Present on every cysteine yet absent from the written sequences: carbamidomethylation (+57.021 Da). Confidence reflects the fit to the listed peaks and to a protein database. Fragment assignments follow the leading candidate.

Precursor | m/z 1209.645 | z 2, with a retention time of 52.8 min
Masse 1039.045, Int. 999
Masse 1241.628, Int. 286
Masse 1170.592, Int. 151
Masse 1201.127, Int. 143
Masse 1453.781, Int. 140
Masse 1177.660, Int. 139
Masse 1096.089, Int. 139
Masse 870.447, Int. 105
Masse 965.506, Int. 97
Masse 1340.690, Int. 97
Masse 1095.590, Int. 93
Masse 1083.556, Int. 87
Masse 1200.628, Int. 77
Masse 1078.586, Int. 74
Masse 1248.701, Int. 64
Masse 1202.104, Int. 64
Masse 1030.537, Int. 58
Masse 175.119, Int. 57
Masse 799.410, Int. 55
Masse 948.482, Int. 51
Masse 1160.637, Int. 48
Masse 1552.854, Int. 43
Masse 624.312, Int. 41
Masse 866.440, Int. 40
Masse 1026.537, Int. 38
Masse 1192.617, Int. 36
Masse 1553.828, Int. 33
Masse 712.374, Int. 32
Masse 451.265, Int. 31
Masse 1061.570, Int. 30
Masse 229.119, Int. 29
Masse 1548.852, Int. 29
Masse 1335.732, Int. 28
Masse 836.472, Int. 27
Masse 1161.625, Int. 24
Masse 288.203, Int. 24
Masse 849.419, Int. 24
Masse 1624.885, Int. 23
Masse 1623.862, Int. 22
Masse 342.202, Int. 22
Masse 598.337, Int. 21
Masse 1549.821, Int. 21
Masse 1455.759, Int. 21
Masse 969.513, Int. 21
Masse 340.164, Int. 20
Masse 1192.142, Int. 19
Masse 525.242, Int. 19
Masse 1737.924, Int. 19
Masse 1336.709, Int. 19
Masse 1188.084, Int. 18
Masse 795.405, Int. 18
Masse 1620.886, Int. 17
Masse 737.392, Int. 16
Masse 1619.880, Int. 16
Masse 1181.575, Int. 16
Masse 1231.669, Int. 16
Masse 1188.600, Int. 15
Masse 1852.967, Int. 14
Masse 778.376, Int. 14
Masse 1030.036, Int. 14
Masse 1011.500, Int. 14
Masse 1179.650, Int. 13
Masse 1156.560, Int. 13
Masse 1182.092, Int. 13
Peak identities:
y_1 +R: 175.119
y_2 +I: 288.203
y_3 +Y: 451.265
y_4 +F: 598.337
y_5 +N: 712.374
y_6 +S: 799.410
y_7 +A: 870.447
y_8 +V: 969.513
y_9 +G: 1026.537
y_10 +G: 1083.556
y_11 +S: 1170.592
y_12 +A: 1241.628
y_13 +V: 1340.690
y_14 +L: 1453.781
y_15 +V: 1552.854
y_16 +A: 1623.862
y_17 +N: 1737.924
y_20++ +PQN: 1039.045
y_21++ +L: 1095.590
b_2 +DL: 229.119
b_3 +L: 342.202
b_7: 795.405
b_8 +A: 866.440
b_9 +V: 965.506
b_10 +L: 1078.586
b_11 +V: 1177.660
b_12 +A: 1248.701
b_13 +S: 1335.732
b_16 +GGV: 1548.852
b_17 +A: 1619.880
y_20-H2O++: 1030.036
y_20-NH3++: 1030.537
b_7-NH3: 778.376
b_8-NH3: 849.419
b_9-NH3: 948.482
b_10-NH3: 1061.570
b_11-NH3: 1160.637
b_12-NH3: 1231.669
parent-H2O++: 1200.628
parent-NH3++: 1201.127
internal PQN: 340.164
internal PQNNA: 525.242
internal PQNNAV: 624.312
y_21++ isotope: 1096.089
b_17 isotope: 1620.886
Candidates, best first:
#1 DLLPQNNAVLVASGGVASNFYIR (prob. 0.99)
Modified residues: none
Molecular formula: C108H172N30O33
Share of listed intensity explained: 90%
Precursor neutral mass: 2417.275 Da

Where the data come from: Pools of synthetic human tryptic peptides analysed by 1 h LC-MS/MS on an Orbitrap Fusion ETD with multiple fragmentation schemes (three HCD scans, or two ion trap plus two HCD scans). The sample: run type: standard. Acquired with HCD fragmentation. Sample: chemically synthesised peptides.